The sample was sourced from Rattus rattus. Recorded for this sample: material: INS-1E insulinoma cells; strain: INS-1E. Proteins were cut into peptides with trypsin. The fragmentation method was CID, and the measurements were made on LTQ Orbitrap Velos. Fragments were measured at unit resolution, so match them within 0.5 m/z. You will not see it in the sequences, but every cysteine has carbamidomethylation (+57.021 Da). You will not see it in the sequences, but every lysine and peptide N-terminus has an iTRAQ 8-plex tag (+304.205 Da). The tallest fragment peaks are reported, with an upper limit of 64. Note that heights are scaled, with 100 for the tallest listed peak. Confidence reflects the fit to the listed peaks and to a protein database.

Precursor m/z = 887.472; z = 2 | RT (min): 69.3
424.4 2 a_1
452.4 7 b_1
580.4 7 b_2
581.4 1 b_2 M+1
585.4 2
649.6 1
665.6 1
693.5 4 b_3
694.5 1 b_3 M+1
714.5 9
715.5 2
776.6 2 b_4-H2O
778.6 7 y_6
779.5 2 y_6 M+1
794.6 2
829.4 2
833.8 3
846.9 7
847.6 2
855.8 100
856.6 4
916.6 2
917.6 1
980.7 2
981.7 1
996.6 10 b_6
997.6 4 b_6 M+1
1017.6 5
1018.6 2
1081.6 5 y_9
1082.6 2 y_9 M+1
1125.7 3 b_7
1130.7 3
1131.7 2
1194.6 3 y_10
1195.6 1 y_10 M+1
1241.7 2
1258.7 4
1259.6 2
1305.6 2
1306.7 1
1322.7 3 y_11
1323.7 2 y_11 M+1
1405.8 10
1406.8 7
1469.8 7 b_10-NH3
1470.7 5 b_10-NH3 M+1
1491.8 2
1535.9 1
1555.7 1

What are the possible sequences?
1) FQLTSDEM[Oxidation]TLLR: very strong